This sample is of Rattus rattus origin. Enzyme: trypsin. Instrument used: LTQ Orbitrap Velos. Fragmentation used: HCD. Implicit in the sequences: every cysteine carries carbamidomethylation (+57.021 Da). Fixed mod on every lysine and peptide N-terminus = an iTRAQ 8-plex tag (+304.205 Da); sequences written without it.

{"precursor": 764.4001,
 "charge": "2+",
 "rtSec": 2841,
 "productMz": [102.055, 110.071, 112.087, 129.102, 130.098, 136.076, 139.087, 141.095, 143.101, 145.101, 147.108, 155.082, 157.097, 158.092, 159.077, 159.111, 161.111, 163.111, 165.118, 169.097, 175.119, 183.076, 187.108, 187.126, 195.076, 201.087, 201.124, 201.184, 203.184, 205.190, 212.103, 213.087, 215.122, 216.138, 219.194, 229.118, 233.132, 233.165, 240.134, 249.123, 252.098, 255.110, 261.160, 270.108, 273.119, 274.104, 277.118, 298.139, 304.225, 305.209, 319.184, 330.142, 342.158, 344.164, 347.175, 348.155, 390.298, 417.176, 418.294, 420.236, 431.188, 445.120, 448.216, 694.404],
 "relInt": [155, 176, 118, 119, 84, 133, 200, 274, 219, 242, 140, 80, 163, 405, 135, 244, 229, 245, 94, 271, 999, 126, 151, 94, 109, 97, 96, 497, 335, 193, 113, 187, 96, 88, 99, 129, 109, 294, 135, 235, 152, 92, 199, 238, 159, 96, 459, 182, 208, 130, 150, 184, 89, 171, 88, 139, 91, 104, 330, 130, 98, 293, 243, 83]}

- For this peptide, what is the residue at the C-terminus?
  Arginine (R).

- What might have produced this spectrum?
  LFEASVETGDR 99%

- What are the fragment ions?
  102.055 -> immonium E, 112.087 -> immonium R-NH3, 158.092 -> y1-NH3, 175.119 -> y1, 273.119 -> y2-NH3, 274.104 -> internal-TGD, 305.209 -> cleaved tag, 330.142 -> y3-NH3, 347.175 -> y3, 348.155 -> internal-FEA, 390.298 -> a1, 418.294 -> b1, 431.188 -> y4-NH3, 448.216 -> y4, 694.404 -> b3

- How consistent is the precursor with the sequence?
  Theory gives m/z 764.4014; the error is then -1.8 ppm.